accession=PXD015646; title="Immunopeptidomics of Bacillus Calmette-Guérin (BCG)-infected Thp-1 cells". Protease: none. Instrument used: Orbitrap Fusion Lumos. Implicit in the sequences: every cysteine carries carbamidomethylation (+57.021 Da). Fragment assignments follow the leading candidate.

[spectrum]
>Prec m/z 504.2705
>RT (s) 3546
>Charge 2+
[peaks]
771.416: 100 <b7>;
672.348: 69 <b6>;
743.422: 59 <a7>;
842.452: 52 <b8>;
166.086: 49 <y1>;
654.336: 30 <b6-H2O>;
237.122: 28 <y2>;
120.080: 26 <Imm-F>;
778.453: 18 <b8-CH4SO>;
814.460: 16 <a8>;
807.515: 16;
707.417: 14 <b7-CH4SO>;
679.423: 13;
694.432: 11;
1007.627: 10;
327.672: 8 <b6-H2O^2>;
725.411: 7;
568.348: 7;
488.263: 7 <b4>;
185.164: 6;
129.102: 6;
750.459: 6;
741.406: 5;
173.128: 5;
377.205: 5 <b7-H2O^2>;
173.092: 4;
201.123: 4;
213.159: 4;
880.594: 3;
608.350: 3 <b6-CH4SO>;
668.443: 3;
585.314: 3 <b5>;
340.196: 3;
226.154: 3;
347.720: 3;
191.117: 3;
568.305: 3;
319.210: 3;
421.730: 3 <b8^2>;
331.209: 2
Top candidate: M[Oxidation]ARLPSVAF, near certain
Monoisotopic mass: 1006.5270 Da
Precursor mass error: -0.5 ppm
Intensity explained: 79%
Protein: Neurogenic locus notch homolog protein 2 (NOTCH2, Q04721)
Location: 2345-2353
Precursor neutral mass: 1006.526 Da